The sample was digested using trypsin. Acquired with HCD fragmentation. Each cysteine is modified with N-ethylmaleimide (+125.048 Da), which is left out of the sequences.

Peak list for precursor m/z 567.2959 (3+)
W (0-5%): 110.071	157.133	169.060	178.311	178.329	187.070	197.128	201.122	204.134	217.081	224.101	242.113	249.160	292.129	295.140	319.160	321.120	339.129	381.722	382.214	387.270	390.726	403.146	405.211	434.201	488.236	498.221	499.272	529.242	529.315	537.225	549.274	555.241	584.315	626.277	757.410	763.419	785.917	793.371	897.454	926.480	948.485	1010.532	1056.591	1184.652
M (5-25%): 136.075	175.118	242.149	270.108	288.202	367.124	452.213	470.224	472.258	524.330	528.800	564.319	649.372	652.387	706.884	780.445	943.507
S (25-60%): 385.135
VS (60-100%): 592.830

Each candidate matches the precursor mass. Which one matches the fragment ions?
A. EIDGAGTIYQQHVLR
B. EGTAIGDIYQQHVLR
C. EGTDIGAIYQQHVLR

Answer: C
Matches among the b and y ions: 12 for A, 15 for B and 20 for C.

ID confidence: 0.99
Peaks accounted for:
| m/z | ion |
|---|---|
| 110.071 | immonium H |
| 136.075 | immonium Y |
| 169.060 | b2-H2O+ |
| 175.118 | y1+ |
| 187.070 | b2+ |
| 217.081 | internal TD |
| 242.149 | internal IGA |
| 270.108 | b3-H2O+ |
| 288.202 | y2+ |
| 292.129 | internal YQ |
| 382.214 | y6-NH3++ |
| 385.135 | b4-H2O+ |
| 387.270 | y3+ |
| 390.726 | y6++ |
| 403.146 | b4+ |
| 405.211 | internal IYQ |
| 472.258 | y7++ |
| 498.221 | b5-H2O+ |
| 524.330 | y4+ |
| 528.800 | y8++ |
| 555.241 | b6-H2O+ |
| 564.319 | y9++ |
| 584.315 | y10-NH3++ |
| 592.830 | y10++ |
| 626.277 | b7-H2O+ |
| 649.372 | y11++ |
| 652.387 | y5+ |
| 706.884 | y12++ |
| 757.410 | y13++ |
| 763.419 | y6-NH3+ |
| 780.445 | y6+ |
| 785.917 | y14++ |
| 926.480 | y7-NH3+ |
| 943.507 | y7+ |
| 1056.591 | y8+ |
| 1184.652 | y10+ |